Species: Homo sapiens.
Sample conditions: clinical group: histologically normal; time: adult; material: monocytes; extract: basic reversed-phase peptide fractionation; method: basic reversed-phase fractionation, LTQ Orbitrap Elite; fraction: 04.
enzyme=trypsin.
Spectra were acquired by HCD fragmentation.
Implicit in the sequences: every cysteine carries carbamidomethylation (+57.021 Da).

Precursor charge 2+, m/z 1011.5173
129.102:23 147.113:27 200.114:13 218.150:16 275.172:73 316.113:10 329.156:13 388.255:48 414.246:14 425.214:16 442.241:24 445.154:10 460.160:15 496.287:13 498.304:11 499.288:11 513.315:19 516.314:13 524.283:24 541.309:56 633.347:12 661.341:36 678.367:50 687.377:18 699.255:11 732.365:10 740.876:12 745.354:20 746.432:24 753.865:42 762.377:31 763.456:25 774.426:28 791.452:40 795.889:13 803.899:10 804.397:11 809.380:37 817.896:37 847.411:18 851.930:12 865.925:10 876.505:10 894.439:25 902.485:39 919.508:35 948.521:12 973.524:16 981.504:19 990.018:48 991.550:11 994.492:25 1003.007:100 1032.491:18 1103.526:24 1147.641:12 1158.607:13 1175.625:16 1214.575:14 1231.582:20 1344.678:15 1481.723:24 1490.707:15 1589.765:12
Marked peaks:
- y1 +K, 147.113
- y2 +A, 218.150
- y3 +G, 275.172
- y4 +I, 388.255
- y5 +Q, 516.314
- y7 +GN, 687.377
- y8 +C, 847.411
- y10 +GQ, 1032.491
- y11 +A, 1103.526
- y12 +Q, 1231.582
- y13 +L, 1344.678
- y14 +H, 1481.723
- b1 +(carb)-R, 200.114
- b2 +E, 329.156
- b3 +I, 442.241
- b4 +V, 541.309
- b5 +H, 678.367
- b6 +L, 791.452
- b7 +Q, 919.508
- b9++ +AG, 524.283
- b10 +Q, 1175.625
- b13++ +CGN, 753.865
- b14++ +Q, 817.896
- y1-H2O, 129.102
- y5-NH3, 499.288
- b3-NH3, 425.214
- b5-NH3, 661.341
- b6-NH3, 774.426
- b7-NH3, 902.485
- b8-NH3, 973.524
- b10-NH3, 1158.607
- b13-NH3++, 745.354
- b14-NH3++, 809.380
- b15-NH3++, 865.925
- b16-NH3++, 894.439
- a3, 414.246
- a4, 513.315
- a6, 763.456
- parent-NH3++, 1003.007
- internal QCGN, 460.160
ID: (carb)-REIVHLQAGQCGNQIGAK - 50% / (carb)-REIVHIQAGQCGNQIGAK - 50%
Mass alone cannot separate the I and L versions.